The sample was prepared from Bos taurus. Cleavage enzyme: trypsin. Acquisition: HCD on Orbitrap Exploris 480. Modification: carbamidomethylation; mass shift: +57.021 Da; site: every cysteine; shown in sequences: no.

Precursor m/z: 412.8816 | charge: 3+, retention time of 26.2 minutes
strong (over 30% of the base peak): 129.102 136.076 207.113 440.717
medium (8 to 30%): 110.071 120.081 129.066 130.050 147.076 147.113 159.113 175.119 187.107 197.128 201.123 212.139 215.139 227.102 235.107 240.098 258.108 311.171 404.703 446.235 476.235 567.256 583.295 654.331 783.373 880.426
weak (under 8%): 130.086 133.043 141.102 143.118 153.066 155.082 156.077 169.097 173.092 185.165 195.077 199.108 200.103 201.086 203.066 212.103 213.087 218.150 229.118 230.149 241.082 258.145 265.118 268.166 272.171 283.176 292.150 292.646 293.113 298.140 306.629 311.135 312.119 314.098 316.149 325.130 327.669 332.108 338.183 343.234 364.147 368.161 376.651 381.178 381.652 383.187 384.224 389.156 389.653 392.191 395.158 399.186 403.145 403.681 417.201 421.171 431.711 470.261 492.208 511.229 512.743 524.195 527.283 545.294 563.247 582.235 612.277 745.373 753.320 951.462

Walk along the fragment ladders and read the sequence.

The precursor's neutral mass is 1235.623 Da, given m/z 412.8816 and charge 3+.

Here is the y series, read from the C-terminus and starting from water plus a proton (19.018):
y1 175.119: +156.101 = R
y2 272.171: +97.052 = P
y4 446.235: +174.064 = a gap consistent with S + S
y5 583.295: +137.060 = H
y6 654.331: +71.036 = A
y7 783.373: +129.042 = E
y8 880.426: +97.053 = P
y9 951.462: +71.036 = A
Going from the last y ion to the whole peptide (MH+): 285.17 = a gap of unknown composition

Result: [gap 285.17]APEAH[gap 174.064]PR, incomplete where a mass is shown.

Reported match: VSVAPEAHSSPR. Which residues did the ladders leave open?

Gap 285.17 -> VSV (285.169)
Gap 174.064 -> SS (174.064)
Calculated mass 1235.626 Da; observed 1235.623 Da.

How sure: almost certain, 99%
Annotation: H immonium at 110.07, a2 at 159.11, b2-H2O at 169.10, y1 at 175.12, b2 at 187.11, int SVA at 258.15, b3-H2O at 268.17, y2 at 272.17, y5^2+ at 292.15, int APE at 298.14, y6^2+ at 327.67, y7-H2O^2+ at 383.19, y7^2+ at 392.19, y8-H2O^2+ at 431.71, y8^2+ at 440.72, y4 at 446.24, y9^2+ at 476.24, y5 at 583.30, y6 at 654.33, y7 at 783.37, y8 at 880.43, y9 at 951.46